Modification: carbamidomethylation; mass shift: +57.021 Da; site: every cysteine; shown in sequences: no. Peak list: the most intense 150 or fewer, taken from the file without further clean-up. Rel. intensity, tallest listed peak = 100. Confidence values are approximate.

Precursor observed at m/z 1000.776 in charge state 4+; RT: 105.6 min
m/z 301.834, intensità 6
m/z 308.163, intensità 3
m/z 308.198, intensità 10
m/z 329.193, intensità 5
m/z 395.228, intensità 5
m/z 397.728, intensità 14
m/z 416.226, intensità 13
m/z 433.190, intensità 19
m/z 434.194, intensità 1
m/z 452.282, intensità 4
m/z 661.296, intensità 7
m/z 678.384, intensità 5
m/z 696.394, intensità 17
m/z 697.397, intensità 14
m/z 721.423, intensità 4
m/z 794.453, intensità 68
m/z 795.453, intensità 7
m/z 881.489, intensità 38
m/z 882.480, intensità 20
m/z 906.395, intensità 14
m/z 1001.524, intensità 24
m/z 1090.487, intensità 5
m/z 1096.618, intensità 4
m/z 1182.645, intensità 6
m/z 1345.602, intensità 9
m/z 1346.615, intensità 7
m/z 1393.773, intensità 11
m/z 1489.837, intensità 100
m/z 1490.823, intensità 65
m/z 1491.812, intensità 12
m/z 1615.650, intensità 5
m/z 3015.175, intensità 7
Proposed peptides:
1) M[Oxidation]WVVESASPSPSAPATPLLQASSSLPPLSTLSPPAISPGR	good
Matched intensity: 62% | Bond coverage: 11 of 39 | Source protein: Protein SDS23 (SMACR_03525, A0A8S9A3Z6) | Residues the ladder does not order: M1-V3, V4-E5, S6-S8, P9-S10, P11-A13, P14-L25, P26-L28, S29-L31, P33-I36, P38-R40
Fragment annotation:
308.198	int(LPP)
329.193	y3
395.228	int(SLPP)
397.728	y8^2
416.226	y4
433.190	b3
434.194	b3 13C
661.296	b5
794.453	y8
795.453	y8 13C
881.489	y9
906.395	b8
1090.487	b10
1182.645	y12
1345.602	b13
1346.615	b13 13C
1489.837	y15

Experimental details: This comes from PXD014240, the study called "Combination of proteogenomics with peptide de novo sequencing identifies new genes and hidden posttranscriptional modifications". The material is from Sordaria macrospora. Sample conditions: strain: R19027 (wild type); genotype: wild type; genome: PRJNA391581; material: mycelium; time: 7 days; medium: BMM liquid medium; method: trypsin digestion, pH 8. The proteins were cleaved with trypsin.